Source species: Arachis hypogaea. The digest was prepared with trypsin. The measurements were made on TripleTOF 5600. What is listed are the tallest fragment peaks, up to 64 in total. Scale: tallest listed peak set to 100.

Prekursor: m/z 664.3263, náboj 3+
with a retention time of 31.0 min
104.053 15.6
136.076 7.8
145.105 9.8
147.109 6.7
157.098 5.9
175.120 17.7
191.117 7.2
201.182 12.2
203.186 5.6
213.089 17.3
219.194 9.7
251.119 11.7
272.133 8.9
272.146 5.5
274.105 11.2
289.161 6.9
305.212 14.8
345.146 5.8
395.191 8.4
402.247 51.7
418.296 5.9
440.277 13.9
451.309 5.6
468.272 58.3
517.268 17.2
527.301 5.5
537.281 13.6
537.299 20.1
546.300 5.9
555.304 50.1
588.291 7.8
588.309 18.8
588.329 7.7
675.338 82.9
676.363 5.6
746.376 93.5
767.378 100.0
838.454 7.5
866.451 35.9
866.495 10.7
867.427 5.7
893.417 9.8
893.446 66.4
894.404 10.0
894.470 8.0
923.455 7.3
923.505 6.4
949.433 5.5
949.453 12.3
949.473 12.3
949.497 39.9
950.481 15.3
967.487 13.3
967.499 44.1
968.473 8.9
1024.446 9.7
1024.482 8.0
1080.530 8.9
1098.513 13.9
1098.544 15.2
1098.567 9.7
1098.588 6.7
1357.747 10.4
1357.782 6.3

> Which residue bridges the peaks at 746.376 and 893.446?
With a residue mass of 147.068, phenylalanine (F) matches the gap of 147.070.

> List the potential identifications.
{"(itraq8)-YSPDVTMFASADLNR": "99%"}

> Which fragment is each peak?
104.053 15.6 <immonium M>
136.076 7.8 <immonium Y>
145.105 9.8 <unassigned>
147.109 6.7 <unassigned>
157.098 5.9 <unassigned>
175.120 17.7 <y1>
191.117 7.2 <unassigned>
201.182 12.2 <unassigned>
203.186 5.6 <unassigned>
213.089 17.3 <unassigned>
219.194 9.7 <unassigned>
251.119 11.7 <unassigned>
272.133 8.9 <y2-NH3>
272.146 5.5 <unassigned>
274.105 11.2 <unassigned>
289.161 6.9 <y2>
305.212 14.8 <cleaved tag>
345.146 5.8 <unassigned>
395.191 8.4 <unassigned>
402.247 51.7 <y3>
418.296 5.9 <unassigned>
440.277 13.9 <a1>
451.309 5.6 <unassigned>
468.272 58.3 <b1>
517.268 17.2 <y4>
527.301 5.5 <unassigned>
537.281 13.6 <unassigned>
537.299 20.1 <b2-H2O>
546.300 5.9 <unassigned>
555.304 50.1 <b2>
588.291 7.8 <unassigned>
588.309 18.8 <y5>
588.329 7.7 <unassigned>
675.338 82.9 <y6>
676.363 5.6 <unassigned>
746.376 93.5 <y7>
767.378 100.0 <b4>
838.454 7.5 <a5>
866.451 35.9 <b5>
866.495 10.7 <unassigned>
867.427 5.7 <unassigned>
893.417 9.8 <unassigned>
893.446 66.4 <y8>
894.404 10.0 <unassigned>
894.470 8.0 <unassigned>
923.455 7.3 <unassigned>
923.505 6.4 <unassigned>
949.433 5.5 <unassigned>
949.453 12.3 <unassigned>
949.473 12.3 <unassigned>
949.497 39.9 <b6-H2O>
950.481 15.3 <unassigned>
967.487 13.3 <unassigned>
967.499 44.1 <b6>
968.473 8.9 <unassigned>
1024.446 9.7 <unassigned>
1024.482 8.0 <y9>
1080.530 8.9 <b7-H2O>
1098.513 13.9 <unassigned>
1098.544 15.2 <b7>
1098.567 9.7 <unassigned>
1098.588 6.7 <unassigned>
1357.747 10.4 <unassigned>
1357.782 6.3 <unassigned>

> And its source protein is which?
Uncharacterized protein (Ahy_A09g042154, A0A445BEX1), residues 582 to 596 (shared; other genes: 1).